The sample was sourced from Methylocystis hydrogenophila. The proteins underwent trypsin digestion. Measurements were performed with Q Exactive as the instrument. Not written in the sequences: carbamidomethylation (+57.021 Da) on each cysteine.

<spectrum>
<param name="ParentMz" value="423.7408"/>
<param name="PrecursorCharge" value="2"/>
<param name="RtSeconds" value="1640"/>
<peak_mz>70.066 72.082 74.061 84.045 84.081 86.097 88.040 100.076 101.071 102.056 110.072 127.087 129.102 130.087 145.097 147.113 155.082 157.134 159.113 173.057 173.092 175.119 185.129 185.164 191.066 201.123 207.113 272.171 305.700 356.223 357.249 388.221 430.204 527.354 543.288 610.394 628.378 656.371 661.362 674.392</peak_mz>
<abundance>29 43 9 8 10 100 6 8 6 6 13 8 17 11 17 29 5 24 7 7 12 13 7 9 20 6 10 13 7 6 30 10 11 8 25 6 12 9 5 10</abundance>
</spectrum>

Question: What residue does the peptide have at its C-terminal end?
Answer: Lysine, symbol K.

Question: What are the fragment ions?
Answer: y1 +K = 147.11, y3 +PI = 357.25, y5 +AV = 527.35, y6 +M[Oxidation] = 674.39, y7^2 +T = 388.22, b2 +AT = 173.09, y1-H2O = 129.10, y1-NH3 = 130.09, y6-CH4SO = 610.39, y7-CH4SO^2 = 356.22, b2-H2O = 155.08, a2 = 145.10, imm P = 70.07, imm V = 72.08, imm T = 74.06, imm K-NH3 = 84.08, imm L/I = 86.10

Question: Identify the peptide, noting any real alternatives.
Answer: ATM[Oxidation]AVPIK
Confidence: very high